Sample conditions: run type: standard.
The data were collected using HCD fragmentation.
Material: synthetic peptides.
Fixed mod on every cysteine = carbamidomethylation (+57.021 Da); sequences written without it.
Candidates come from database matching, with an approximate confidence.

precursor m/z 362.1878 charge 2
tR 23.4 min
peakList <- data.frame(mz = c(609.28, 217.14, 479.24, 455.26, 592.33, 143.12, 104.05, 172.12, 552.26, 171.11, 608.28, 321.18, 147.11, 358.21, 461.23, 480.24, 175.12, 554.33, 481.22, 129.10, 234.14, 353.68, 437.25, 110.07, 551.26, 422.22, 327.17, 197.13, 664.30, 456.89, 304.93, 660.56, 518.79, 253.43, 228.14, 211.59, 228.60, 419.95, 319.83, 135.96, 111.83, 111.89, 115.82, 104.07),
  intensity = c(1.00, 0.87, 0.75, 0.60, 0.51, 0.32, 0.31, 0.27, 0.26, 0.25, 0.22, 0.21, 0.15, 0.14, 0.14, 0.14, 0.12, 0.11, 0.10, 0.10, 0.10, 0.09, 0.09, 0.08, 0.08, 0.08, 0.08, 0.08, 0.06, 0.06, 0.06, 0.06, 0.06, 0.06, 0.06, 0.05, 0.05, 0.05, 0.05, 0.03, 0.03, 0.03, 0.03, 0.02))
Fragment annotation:
a2: 217.14
y5: 479.24
y6: 592.33
int(LG-CO): 143.12
M immonium: 104.05
int(LG): 171.11
y3: 321.18
y1: 147.11
y5-H2O: 461.23
y1-H2O: 129.10
y2: 234.14
prec-NH3++: 353.68
y4: 422.22
Ranked matches:
1. MLGTSSK	99%
Formula: C29H54N8O11S
Monoisotopic mass: 722.3633 Da
Error: -3.1 ppm
Bonds covered: 6 of 6
Measured neutral mass: 722.361 Da